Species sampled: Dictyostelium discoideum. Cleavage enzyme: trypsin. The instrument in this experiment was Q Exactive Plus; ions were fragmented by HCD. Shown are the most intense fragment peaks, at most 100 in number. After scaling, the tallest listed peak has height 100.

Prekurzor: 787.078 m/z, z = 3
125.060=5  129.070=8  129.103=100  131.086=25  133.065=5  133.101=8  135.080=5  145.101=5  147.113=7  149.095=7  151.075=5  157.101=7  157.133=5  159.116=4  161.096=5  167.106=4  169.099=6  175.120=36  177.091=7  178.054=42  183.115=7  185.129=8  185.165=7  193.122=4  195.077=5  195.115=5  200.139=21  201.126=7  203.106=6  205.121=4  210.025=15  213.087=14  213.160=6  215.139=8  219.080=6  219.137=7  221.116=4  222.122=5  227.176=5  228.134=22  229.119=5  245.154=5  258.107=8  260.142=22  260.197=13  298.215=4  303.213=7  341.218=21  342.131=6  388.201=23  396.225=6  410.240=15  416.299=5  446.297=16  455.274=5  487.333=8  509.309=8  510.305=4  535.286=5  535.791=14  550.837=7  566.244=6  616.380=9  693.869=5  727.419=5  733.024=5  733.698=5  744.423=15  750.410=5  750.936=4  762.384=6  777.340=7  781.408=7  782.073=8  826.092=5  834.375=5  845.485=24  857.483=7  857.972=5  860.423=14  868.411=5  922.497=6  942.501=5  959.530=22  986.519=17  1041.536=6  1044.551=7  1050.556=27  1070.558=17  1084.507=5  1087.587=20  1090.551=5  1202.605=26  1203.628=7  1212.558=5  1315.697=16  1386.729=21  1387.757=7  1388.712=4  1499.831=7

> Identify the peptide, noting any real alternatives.
MKQEETIIALDQNTQEALKR
Probability: 0.99

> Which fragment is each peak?
157.133 [internal IA-CO], 175.120 [y1], 185.129 [internal IA], 200.139 [y3-NH3²⁺], 201.126 [internal LD-CO], 215.139 [internal TI], 227.176 [internal II], 229.119 [internal LD], 258.107 [internal QE], 260.142 [b2], 298.215 [internal IIA], 303.213 [y2], 388.201 [b3], 416.299 [y3], 487.333 [y4], 535.286 [y9-H2O²⁺], 535.791 [y9-NH3²⁺], 616.380 [y5], 693.869 [y12²⁺], 727.419 [y6-NH3], 744.423 [y6], 750.410 [y13²⁺], 781.408 [prec-NH3³⁺], 845.485 [y7], 857.483 [y15²⁺], 860.423 [b7], 942.501 [y8-NH3], 959.530 [y8], 986.519 [y17²⁺], 1041.536 [y18-H2O²⁺], 1044.551 [b9], 1050.556 [y18²⁺], 1070.558 [y9-NH3], 1087.587 [y9], 1202.605 [y10], 1315.697 [y11], 1386.729 [y12], 1499.831 [y13]